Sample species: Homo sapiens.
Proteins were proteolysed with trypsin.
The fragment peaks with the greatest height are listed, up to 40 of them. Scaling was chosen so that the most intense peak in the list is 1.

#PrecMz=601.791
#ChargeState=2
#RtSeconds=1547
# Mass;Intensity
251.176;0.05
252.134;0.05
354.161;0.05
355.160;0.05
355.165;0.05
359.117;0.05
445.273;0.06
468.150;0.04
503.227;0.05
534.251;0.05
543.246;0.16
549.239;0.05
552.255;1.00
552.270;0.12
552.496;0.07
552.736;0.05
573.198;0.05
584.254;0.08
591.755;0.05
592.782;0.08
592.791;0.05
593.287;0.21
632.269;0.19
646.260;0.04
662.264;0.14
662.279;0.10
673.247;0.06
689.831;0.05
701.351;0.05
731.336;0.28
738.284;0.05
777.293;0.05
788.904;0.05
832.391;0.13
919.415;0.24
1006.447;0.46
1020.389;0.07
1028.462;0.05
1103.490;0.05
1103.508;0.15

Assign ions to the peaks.
503.227 = y3 +Y[Phospho]LK, 632.269 = y4 +E, 731.336 = y5 +V, 832.391 = y6 +T, 919.415 = y7 +S, 1006.447 = y8 +S, 1103.508 = y9 +P, 552.255 = y9^2, 543.246 = y9-18^2, 592.782 = p-18^2, 573.198 = int TVEY[Phospho]

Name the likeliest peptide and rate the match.
VPSSTVEY[Phospho]LK
Certainty: 99%

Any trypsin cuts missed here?
No site was missed.

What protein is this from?
Mth938 domain-containing protein (AAMDC, Q9H7C9), residues 77 to 86.

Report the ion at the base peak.
Peak at m/z 552.255, assigned y9^2: the last 9 residues (PSSTVEYLK), charge 2+.

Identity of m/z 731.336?
The signal at m/z 731.336 corresponds to y5, namely the last 5 residues (VEYLK), charge 1+.